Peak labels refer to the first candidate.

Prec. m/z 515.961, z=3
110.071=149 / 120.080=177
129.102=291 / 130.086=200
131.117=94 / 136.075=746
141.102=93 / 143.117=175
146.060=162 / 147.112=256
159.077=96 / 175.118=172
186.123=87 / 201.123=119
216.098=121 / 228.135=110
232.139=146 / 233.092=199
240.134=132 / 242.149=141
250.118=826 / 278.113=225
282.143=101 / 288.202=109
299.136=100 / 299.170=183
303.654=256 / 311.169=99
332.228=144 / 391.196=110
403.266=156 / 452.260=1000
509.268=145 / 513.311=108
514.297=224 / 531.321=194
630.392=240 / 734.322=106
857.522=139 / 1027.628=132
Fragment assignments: 147.11 y1 | 332.23 y2 | 403.27 y3 | 531.32 y4 | 630.39 y5 | 857.52 y7 | 1027.63 y9 | 278.11 b2 | 391.20 b3 | 129.10 y1-H2O | 130.09 y1-NH3 | 513.31 y4-H2O | 514.30 y4-NH3 | 250.12 a2 | 228.14 internal IN | 242.15 internal IQ | 299.17 internal IQG | 136.08 imm(Y)
First choice: NYIQGINLVQAK(cam)K
Certainty: probable
PTMs: carbamidomethylation on K12 | Monoisotopic mass: 1544.8675 Da | Intensity explained: 54% | Source protein: Large ribosomal subunit protein bL12m (MRPL12, P52815) | Location: 151-163 | Taxon: Homo sapiens | Measured neutral mass: 1544.861 Da

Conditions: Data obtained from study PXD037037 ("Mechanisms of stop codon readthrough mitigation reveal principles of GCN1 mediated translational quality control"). The study's record names Caenorhabditis elegans and Homo sapiens. Enzyme used for proteolysis: trypsin. Mass spectrometer Q Exactive HF, fragmentation HCD.